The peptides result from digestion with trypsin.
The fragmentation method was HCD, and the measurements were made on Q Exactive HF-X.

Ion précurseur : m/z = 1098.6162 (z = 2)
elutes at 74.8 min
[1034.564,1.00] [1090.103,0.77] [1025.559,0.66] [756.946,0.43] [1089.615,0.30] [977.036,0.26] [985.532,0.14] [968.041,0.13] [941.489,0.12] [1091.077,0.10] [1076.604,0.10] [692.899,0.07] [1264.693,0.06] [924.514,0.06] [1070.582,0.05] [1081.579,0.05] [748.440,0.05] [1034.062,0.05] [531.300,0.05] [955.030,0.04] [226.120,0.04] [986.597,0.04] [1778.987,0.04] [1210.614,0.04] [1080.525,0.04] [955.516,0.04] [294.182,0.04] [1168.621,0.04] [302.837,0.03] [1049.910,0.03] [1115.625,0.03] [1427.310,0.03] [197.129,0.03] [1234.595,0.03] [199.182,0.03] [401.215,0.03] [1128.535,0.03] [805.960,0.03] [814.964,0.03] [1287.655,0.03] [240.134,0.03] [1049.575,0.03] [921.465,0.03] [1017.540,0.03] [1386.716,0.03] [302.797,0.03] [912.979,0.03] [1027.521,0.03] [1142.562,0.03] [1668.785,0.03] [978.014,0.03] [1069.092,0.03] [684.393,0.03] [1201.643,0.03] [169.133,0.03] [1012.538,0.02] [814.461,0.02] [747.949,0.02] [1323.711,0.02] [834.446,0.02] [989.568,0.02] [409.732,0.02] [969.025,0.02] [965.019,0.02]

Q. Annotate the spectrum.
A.
986.597	y(8)
1115.625	y(9)
756.946	y(12)++
814.461	y(13)++
985.532	y(16)++
1081.579	b(9)
1210.614	b(10)
1323.711	b(11)
1778.987	b(15)
968.041	b(16)++
1025.559	b(17)++
401.215	y(3)-NH3
684.393	y(11)-NH3++
747.949	y(12)-H2O++
748.440	y(12)-NH3++
199.182	a(2)
1089.615	prec-H2O++
1090.103	prec-NH3++
814.964	y(13)++ 13C

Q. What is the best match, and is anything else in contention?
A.
- LLPMNDQIRELQTIIRDK, 0.99

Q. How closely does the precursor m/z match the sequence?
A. Error +3.7 ppm vs. calculated m/z 1098.6121.